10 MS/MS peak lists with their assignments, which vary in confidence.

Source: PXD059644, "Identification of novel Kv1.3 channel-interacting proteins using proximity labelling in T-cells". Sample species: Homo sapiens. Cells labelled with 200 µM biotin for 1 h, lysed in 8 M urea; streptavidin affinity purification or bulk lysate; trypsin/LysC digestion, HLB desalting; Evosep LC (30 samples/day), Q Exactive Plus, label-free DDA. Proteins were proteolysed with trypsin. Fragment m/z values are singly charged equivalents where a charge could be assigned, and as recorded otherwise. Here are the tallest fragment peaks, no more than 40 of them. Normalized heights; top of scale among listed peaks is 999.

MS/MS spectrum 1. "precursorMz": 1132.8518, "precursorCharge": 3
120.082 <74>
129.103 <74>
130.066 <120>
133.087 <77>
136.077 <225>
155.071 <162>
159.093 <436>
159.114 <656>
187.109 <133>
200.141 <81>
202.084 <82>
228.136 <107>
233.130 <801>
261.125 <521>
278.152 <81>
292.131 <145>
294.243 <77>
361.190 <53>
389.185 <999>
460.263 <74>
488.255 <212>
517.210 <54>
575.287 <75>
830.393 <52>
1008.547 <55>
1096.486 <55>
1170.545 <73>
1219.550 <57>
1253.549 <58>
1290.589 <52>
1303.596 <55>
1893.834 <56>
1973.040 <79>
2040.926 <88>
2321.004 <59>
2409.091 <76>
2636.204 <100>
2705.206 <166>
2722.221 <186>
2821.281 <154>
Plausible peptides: none found

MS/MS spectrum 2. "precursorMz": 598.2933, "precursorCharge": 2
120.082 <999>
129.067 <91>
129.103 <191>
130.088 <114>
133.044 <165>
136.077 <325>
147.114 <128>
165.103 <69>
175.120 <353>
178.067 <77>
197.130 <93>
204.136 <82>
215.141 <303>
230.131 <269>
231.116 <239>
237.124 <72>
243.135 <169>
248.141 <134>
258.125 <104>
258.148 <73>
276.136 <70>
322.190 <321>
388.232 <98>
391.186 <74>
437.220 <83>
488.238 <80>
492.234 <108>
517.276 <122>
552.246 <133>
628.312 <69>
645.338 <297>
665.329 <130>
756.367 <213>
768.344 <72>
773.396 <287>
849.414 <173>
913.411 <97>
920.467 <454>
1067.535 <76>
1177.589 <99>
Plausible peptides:
1. QFFQQENVR | highly likely
Theoretical neutral mass: 1194.5782 Da | Mass error: -5.1 ppm
Ion assignments: [(120.082, "immonium F"), (175.120, "y_1"), (248.141, "a_2"), (258.125, "b_2-H2O"), (276.136, "b_2"), (388.232, "y_3"), (517.276, "y_4"), (628.312, "y_5-NH3"), (645.338, "y_5"), (756.367, "y_6-NH3"), (773.396, "y_6"), (920.467, "y_7"), (1067.535, "y_8")]

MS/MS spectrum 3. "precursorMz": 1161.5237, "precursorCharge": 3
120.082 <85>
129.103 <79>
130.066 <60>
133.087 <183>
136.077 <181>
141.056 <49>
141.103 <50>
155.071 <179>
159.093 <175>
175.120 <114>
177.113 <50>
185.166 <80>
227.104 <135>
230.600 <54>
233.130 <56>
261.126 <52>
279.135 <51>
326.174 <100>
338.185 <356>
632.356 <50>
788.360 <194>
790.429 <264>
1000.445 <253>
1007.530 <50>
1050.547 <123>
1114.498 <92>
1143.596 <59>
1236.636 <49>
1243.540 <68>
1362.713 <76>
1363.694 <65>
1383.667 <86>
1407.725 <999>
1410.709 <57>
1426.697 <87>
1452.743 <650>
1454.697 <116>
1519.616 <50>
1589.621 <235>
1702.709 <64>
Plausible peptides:
1. RNTFIGTPYWM(+15.99)APEVIAC(+57.02)DENPDATYDYR picked at isotope +1 | almost certain
Theoretical neutral mass: 3480.5391 Da
Ion assignments: [(120.082, "immonium F"), (136.077, "b_2 2+"), (159.093, "immonium W"), (175.120, "y_1"), (227.104, "y_3 2+"), (233.130, "int(PY-CO)"), (261.126, "int(PY)"), (326.174, "int(PEV)"), (338.185, "y_2"), (632.356, "b_5"), (788.360, "y_6"), (790.429, "b_7"), (1000.445, "y_8"), (1050.547, "b_9"), (1114.498, "y_9"), (1236.636, "b_10"), (1243.540, "y_10"), (1383.667, "b_11"), (1426.697, "a_12"), (1454.697, "b_12"), (1589.621, "y_13"), (1702.709, "y_14")]

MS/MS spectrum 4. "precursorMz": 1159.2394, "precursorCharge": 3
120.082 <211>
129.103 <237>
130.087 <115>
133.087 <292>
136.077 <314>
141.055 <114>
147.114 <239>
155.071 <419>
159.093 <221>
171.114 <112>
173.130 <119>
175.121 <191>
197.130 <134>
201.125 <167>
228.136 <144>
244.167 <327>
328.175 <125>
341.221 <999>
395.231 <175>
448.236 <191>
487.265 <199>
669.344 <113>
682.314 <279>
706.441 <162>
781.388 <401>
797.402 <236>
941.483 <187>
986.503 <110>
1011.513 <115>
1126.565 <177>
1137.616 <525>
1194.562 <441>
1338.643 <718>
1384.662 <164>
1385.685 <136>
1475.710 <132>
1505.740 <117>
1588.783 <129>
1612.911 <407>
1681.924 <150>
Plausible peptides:
1. N(+0.98)HTGSLAVANNNPTITVADSLSC(+57.02)PVMQNVQPPK | highly likely
Theoretical neutral mass: 3474.6872 Da | Mass error: +2.7 ppm
Ion assignments: [(129.103, "y_1-H2O"), (130.087, "y_1-NH3"), (147.114, "y_1"), (171.114, "y_3 2+"), (173.130, "int(SL-CO)"), (197.130, "int(PV)"), (201.125, "int(SL)"), (228.136, "int(VQ)"), (244.167, "y_2"), (341.221, "y_3"), (669.344, "int(PVMQNV)"), (682.314, "b_7"), (781.388, "b_8"), (1137.616, "y_10"), (1194.562, "b_12"), (1505.740, "b_15"), (1588.783, "b_16-H2O")]

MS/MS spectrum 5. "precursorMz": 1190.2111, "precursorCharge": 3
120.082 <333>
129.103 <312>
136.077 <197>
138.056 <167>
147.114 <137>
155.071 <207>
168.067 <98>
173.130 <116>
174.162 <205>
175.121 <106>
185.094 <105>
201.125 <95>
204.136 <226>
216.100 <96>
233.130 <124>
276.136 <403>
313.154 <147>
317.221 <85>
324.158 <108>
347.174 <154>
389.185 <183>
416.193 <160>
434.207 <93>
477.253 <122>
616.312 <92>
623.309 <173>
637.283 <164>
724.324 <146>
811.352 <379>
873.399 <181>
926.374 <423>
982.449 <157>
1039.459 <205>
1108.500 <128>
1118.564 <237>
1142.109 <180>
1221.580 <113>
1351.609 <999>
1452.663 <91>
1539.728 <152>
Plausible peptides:
1. FQASISPPELGETEEGSIENTPSQIDSSC(+57.02)C(+57.02)IGK picked at isotope +1 | highly likely
Theoretical neutral mass: 3566.6029 Da
Ion assignments: [(120.082, "immonium F"), (129.103, "y_1-H2O"), (147.114, "y_1"), (173.130, "int(SI-CO)"), (185.094, "int(SP)"), (201.125, "int(SI)"), (204.136, "y_2"), (216.100, "int(NT)"), (276.136, "b_2"), (313.154, "int(NTP)"), (317.221, "y_3"), (324.158, "int(PPE)"), (347.174, "b_3"), (416.193, "b_4-H2O"), (434.207, "b_4"), (477.253, "y_4"), (616.312, "b_6-H2O"), (623.309, "int(PPELGE)"), (637.283, "y_5"), (724.324, "y_6"), (811.352, "y_7"), (926.374, "y_8"), (1039.459, "y_9"), (1351.609, "y_12"), (1452.663, "y_13")]

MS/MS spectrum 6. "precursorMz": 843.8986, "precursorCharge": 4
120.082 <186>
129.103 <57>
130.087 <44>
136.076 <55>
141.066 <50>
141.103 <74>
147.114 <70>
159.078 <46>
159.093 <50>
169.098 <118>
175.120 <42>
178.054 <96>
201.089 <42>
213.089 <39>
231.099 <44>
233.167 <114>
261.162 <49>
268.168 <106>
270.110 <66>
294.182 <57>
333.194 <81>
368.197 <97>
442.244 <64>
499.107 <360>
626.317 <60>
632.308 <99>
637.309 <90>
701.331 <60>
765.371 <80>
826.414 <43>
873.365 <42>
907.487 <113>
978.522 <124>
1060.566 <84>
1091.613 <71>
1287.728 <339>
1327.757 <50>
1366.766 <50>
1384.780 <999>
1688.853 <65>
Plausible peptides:
1. GTEAPAVVTEEEDDDEETAPPVIAPRPDH(+57.02)TK | about even
Ion assignments: [(129.103, "y_1-H2O"), (130.087, "y_1-NH3"), (141.066, "b_2-H2O"), (141.103, "int(AP-CO)"), (147.114, "y_1"), (159.078, "b_2"), (169.098, "int(AP)"), (201.089, "int(EA)"), (213.089, "int(PD)"), (231.099, "int(TE)"), (268.168, "int(PAV)"), (270.110, "b_3-H2O"), (294.182, "int(PPV)"), (442.244, "y_3"), (626.317, "b_7"), (907.487, "y_7"), (978.522, "y_8"), (1091.613, "y_9"), (1287.728, "y_11"), (1366.766, "y_12-H2O"), (1384.780, "y_12")]

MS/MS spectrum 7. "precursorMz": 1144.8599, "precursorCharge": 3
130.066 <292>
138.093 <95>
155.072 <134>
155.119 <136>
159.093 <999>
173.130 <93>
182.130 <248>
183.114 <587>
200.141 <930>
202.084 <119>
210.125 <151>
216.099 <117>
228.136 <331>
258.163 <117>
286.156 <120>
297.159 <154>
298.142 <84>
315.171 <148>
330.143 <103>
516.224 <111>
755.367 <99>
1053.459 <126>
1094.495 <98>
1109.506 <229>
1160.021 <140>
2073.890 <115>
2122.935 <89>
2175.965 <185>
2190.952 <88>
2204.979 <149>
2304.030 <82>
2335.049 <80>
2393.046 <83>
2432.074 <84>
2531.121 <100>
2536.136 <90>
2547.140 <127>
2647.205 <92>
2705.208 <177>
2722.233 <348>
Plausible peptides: unidentified

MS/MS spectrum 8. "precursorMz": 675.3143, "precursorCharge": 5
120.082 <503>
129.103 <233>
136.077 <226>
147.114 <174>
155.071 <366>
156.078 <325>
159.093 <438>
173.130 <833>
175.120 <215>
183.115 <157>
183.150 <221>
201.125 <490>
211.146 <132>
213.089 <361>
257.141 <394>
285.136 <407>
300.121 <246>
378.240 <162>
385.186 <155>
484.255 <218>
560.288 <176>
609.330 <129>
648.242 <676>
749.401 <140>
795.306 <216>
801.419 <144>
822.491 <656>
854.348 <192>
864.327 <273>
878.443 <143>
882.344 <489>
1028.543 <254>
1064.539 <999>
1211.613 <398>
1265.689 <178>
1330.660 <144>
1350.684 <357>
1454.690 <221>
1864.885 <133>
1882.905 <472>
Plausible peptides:
1. RC(+57.02)SEDFSPLSPDVPMTVNTVDHSHSTTVEK | about even
Ion assignments: [(120.082, "immonium F"), (129.103, "y_1-H2O"), (147.114, "y_1"), (300.121, "int(SPD)"), (560.288, "y_5-NH3"), (609.330, "int(PLSPDV)"), (648.242, "b_5"), (795.306, "b_6"), (801.419, "y_7"), (854.348, "a_7"), (864.327, "b_7-H2O"), (882.344, "b_7"), (1454.690, "y_13"), (1864.885, "y_17-H2O"), (1882.905, "y_17")]

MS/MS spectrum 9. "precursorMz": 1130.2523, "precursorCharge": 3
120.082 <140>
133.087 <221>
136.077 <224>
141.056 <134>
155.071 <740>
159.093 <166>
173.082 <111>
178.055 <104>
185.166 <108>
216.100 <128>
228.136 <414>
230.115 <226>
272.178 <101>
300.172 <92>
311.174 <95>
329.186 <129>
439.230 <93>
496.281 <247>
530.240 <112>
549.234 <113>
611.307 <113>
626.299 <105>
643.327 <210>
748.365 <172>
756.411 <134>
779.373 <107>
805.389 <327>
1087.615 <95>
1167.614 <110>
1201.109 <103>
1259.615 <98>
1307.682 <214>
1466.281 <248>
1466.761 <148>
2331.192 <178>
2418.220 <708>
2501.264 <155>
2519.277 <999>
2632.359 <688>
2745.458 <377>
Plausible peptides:
1. ELLC(+57.02)QLLTSLHHFVGEGE(+57.02)SKRSLPEPAQR | less likely
2. ELLC(+57.02)QLLTSLHHFVGEGESKRSLPE(+57.02)PAQR | less likely
3. ELLC(+57.02)QLLTSLHHFVGEGESK(+57.02)RSLPEPAQR | less likely
The fragments leave the site open.
Ion assignments under the best match: [(120.082, "immonium F"), (439.230, "int(TSLH)"), (626.299, "b_5-H2O"), (756.411, "y_13 2+"), (1201.109, "y_21-NH3 2+"), (1307.682, "y_23-H2O 2+"), (2331.192, "y_20"), (2418.220, "y_21"), (2501.264, "y_22-H2O"), (2519.277, "y_22"), (2632.359, "y_23"), (2745.458, "y_24")]

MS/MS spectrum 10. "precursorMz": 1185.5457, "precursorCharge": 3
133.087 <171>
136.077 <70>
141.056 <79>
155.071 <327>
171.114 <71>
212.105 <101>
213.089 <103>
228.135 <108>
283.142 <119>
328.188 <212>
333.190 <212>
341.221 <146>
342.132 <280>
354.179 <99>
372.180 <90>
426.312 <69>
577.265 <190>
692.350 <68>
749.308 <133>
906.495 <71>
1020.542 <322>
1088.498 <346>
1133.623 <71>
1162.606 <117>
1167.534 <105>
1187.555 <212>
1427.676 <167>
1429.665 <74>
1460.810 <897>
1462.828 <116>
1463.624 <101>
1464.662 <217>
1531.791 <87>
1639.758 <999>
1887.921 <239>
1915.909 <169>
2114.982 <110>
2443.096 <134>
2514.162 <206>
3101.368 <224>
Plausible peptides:
1. LGLGIDEDEVAAEEPNAAVPDEIPPLEGDEDASR with a sodium ion in place of a proton (+21.982 Da) (unlocalised) | about even
Ion assignments: [(171.114, "b_2"), (212.105, "int(PN)"), (213.089, "int(PD)"), (228.135, "int(GLG)"), (283.142, "int(PNA)"), (333.190, "y_3"), (341.221, "b_4"), (342.132, "int(PDE)"), (354.179, "int(PNAA)"), (577.265, "y_5"), (749.308, "y_7"), (1088.498, "y_10"), (1167.534, "y_11-H2O"), (1427.676, "y_13"), (1639.758, "y_15"), (1887.921, "a_19"), (1915.909, "b_19"), (2443.096, "y_23"), (2514.162, "y_24"), (3101.368, "y_29")]